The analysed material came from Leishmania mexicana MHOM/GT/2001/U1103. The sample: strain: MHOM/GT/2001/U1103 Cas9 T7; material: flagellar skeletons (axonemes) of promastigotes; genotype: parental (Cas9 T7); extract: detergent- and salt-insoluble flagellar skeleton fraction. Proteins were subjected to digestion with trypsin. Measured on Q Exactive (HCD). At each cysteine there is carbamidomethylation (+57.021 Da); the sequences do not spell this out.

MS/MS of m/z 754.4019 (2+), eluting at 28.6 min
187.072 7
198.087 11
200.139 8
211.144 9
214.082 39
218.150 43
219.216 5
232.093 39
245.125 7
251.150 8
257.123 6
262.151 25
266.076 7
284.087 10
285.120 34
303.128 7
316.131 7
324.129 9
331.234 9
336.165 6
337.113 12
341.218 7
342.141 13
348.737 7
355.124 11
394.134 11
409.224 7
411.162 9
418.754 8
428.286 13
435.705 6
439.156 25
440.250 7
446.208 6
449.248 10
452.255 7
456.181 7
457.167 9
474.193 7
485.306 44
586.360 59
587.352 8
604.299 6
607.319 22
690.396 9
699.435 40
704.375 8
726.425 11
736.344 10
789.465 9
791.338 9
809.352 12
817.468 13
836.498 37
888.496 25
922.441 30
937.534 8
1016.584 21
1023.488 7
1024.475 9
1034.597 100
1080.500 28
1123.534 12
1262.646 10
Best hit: SGSAGNPTHLTGPLAK (confidence 0.90)
Calculated monoisotopic mass: 1506.7791 Da
Precursor mass error: +6.8 ppm
Bonds covered: 11 of 15
Protein: Leucine rich repeat protein (LMXM_28_1990, E9B018)
Position in protein: 594-609
Precursor neutral mass: 1506.789 Da
Ions assigned: 218.150 [y2], 331.234 [y3], 428.286 [y4], 485.306 [y5], 586.360 [y6], 699.435 [y7], 836.498 [y8], 418.754 [y8++], 937.534 [y9], 1034.597 [y10], 232.093 [b3], 303.128 [b4], 474.193 [b6], 809.352 [b9], 922.441 [b10], 1023.488 [b11], 1080.500 [b12], 200.139 [y2-H2O], 1016.584 [y10-H2O], 214.082 [b3-H2O], 285.120 [b4-H2O], 342.141 [b5-H2O], 456.181 [b6-H2O], 457.167 [b6-NH3], 791.338 [b9-H2O], 211.144 [internal PL], 251.150 [internal HL], 336.165 [internal PTH], 449.248 [internal PTHL], 607.319 [internal PTHLTG]